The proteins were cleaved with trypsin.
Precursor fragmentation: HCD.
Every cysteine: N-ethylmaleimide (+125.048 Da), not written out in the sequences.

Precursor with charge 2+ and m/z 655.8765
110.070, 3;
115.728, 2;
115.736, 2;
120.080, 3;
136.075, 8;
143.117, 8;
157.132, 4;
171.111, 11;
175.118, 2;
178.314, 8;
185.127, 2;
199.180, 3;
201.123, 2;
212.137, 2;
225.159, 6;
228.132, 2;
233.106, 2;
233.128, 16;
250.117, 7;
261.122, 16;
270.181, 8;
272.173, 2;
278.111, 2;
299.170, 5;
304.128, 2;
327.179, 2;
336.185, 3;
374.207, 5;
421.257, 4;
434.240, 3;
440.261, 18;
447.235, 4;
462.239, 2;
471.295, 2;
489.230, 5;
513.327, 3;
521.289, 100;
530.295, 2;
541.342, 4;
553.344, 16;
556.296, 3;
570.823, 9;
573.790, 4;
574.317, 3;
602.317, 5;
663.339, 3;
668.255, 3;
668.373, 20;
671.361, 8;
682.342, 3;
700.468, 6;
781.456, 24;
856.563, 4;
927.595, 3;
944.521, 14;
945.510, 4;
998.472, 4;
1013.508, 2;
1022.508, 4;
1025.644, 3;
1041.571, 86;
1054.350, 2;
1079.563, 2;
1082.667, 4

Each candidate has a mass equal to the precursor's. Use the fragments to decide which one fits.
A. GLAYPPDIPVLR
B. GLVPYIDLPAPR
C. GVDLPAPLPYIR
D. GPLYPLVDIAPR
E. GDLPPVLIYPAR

The answer is B. b and y ions with a match: 3 for A, 13 for B, 1 for C, 2 for D and 1 for E.

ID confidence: firm, 99%
Assigned peaks:
mz,ion
136.075,imm(Y)
143.117,a2
171.111,b2
175.118,y1
233.128,int. PY-CO
261.122,int. PY
270.181,b3
272.173,y2
374.207,int. PYI
440.261,y4
489.230,int. PYID
521.289,y9 2+
530.295,b5
553.344,y5
570.823,y10 2+
602.317,int. PYIDL
668.373,y6
781.456,y7
944.521,y8
1041.571,y9